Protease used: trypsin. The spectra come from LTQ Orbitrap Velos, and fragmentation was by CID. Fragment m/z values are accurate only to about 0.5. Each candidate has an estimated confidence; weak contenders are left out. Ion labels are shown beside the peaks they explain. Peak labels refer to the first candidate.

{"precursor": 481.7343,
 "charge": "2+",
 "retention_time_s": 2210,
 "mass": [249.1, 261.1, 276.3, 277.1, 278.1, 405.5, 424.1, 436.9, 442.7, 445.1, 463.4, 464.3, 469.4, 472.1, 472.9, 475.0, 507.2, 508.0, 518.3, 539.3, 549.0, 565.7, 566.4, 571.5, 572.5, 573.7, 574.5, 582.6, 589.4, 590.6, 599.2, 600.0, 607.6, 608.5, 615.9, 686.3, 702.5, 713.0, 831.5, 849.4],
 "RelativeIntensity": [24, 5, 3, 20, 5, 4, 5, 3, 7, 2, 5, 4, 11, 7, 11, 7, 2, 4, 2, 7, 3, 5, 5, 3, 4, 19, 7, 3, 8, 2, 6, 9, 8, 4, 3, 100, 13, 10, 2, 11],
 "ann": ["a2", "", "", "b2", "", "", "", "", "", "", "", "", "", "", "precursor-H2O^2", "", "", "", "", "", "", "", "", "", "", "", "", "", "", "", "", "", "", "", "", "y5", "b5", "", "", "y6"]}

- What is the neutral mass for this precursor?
  961.454 Da, i.e. (m/z − 1.00728) × 2.

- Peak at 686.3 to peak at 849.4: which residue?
  The gap amounts to 163.1; the matching residue is tyrosine (Y) at residue mass 163.1.

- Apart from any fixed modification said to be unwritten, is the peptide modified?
  Negative.

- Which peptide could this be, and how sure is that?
  1. IYFDYNK (confidence 98%)

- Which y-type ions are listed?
  y5 and y6.

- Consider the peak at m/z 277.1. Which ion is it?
  At m/z 277.1: b2, corresponding to the first 2 residues (IY), charge 1+.

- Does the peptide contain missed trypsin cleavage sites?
  It has none.